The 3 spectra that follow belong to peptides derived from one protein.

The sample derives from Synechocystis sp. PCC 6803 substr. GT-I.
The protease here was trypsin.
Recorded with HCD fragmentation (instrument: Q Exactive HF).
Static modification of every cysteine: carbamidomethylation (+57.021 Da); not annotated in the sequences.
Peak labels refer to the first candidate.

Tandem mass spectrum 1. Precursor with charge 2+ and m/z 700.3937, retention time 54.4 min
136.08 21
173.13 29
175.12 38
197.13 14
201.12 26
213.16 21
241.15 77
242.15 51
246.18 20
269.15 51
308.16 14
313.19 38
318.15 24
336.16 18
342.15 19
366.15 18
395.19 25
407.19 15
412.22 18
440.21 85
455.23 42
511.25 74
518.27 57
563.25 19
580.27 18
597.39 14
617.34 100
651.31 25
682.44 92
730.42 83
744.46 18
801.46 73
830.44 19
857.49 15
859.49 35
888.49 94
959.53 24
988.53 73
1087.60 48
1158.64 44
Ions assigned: 175.12 (y1+ +R), 744.46 (y6+), 859.49 (y7+ +D), 988.53 (y8+ +E), 1087.60 (y9+ +V), 1158.64 (y10+ +A), 242.15 (b3+ +GAI), 313.19 (b4+ +A)
Proposed peptide: GAIAVEDELLTLR
P(correct): 0.99

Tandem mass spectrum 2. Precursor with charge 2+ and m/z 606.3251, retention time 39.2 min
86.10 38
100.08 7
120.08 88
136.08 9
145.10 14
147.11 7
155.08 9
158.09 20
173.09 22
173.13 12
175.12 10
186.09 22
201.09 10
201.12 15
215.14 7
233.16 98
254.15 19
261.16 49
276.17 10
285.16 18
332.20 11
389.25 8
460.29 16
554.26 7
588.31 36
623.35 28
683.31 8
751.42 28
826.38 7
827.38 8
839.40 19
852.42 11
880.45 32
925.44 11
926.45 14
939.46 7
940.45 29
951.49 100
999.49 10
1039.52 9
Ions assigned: 175.12 (y1+ +R), 276.17 (y2+ +T), 389.25 (y3+ +I), 460.29 (y4+ +A), 623.35 (y5+ +Y), 751.42 (y6+ +Q), 880.45 (y7+ +E), 951.49 (y8+ +A), 261.16 (b2+ +FL), 332.20 (b3+ +A), 158.09 (y1-NH3+), 233.16 (a2+), 173.09 (AE-CO internal), 201.09 (AE internal), 86.10 (immonium L/I), 120.08 (immonium F), 136.08 (immonium Y)
Proposed peptide: FLAEQYAITR
P(correct): 0.99
Further peaks fit a co-eluting peptide: LTFTYPASTGR (2+), giving 215.14 (b2+), 588.31 (y6+), 852.42 (y8+), 999.49 (y9+), 1039.52 (b10+)

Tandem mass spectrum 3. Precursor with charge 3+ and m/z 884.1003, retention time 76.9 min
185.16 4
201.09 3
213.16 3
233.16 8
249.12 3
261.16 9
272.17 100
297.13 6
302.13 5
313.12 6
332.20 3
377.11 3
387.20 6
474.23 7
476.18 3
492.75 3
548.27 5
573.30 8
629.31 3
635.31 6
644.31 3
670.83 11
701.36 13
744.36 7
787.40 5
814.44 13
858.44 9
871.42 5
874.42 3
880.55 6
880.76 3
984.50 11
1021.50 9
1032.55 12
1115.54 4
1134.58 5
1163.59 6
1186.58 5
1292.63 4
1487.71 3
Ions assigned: 272.17 (y2+ +PR), 387.20 (y3+ +D), 474.23 (y4+ +S), 573.30 (y5+ +V), 701.36 (y6+ +Q), 814.44 (y7+ +L), 1032.55 (y9+ +FA), 1163.59 (y10+ +M), 1292.63 (y11+ +E), 213.16 (b2+ +VL), 629.31 (b6+), 871.42 (b8+ +QN), 984.50 (b9+ +L), 1115.54 (b10+ +M), 1186.58 (b11+ +A), 1487.71 (b14+ +TAE), 185.16 (a2+), 201.09 (AE internal), 302.13 (TAE internal)
Proposed peptide: VLDTAEQNLMATAEMFALQVSDPR
P(correct): 0.99
Further peaks fit a co-eluting peptide: FLATDPAAAYITGQTFNVDGGMVM[+15.9949]F (3+), giving 261.16 (b2+), 313.12 (y2+), 332.20 (b3+), 548.27 (b5+), 787.40 (b8+), 858.44 (b9+), 1021.50 (b10+), 1134.58 (b11+)

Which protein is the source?
Slr0380 protein (slr0380, Q55594).

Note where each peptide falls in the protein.
VLDTAEQNLMATAEMFALQVSDPR (137-160), FLAEQYAITR (213-222), GAIAVEDELLTLR (427-439).

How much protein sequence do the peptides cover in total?
Coverage = 47/459 residues = 10%.